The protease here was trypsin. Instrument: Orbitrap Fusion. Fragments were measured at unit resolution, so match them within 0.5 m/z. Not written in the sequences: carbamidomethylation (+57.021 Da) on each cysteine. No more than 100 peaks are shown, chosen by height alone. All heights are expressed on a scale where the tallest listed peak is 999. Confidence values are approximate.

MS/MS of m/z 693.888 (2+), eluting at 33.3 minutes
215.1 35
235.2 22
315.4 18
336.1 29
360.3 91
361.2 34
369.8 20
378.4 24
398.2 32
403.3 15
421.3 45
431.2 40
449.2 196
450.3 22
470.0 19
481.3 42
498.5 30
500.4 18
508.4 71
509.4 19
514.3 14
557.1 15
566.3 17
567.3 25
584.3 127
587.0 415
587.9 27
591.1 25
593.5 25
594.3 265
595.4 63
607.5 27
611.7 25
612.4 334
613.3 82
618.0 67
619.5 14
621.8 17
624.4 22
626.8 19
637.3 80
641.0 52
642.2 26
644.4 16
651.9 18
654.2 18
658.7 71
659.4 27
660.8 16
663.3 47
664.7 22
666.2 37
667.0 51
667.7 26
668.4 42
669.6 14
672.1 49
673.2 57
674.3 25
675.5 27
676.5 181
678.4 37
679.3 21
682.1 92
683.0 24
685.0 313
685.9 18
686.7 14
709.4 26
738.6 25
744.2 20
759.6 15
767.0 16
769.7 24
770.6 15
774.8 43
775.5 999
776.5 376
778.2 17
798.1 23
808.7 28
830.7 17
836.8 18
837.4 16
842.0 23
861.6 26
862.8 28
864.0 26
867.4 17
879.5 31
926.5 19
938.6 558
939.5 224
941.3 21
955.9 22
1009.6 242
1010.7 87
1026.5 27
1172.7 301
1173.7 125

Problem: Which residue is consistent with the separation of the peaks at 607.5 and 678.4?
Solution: gap=70.9; residue=alanine (A); residue mass=71.0

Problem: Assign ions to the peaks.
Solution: b2 at 215.1, b3-H2O at 360.3, b3 at 378.4, a4 at 421.3, b4-H2O at 431.2, b4 at 449.2, b4 M+1 at 450.3, y4 at 508.4, y4 M+1 at 509.4, a5 at 584.3, y10²⁺ at 587.0, b5-H2O at 594.3, y5 at 607.5, b5 at 612.4, b5 M+1 at 613.3, y11²⁺ at 637.3, y6 at 678.4, precursor-H2O²⁺ at 685.0, b6 at 709.4, y7 at 775.5, y7 M+1 at 776.5, b8-H2O at 861.6, b8 at 879.5, y8 at 938.6, y8 M+1 at 939.5, y9 at 1009.6, y9 M+1 at 1010.7, b9 at 1026.5, y10 at 1172.7, y10 M+1 at 1173.7

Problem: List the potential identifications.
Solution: LTYAYPAVFTLK, near certain

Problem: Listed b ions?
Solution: b2, b3, b4, b5, b6, b8 and b9.

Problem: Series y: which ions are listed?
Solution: y4, y5, y6, y7, y8, y9, y10 and y11.

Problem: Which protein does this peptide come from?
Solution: HicB-like antitoxin of toxin-antitoxin system domain-containing protein (B2M23_12690, A0AAC9QVF1), residues 7 to 18.

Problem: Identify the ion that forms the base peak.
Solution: m/z 775.5 is due to y7, that is, the last 7 residues (PAVFTLK), charge 1+.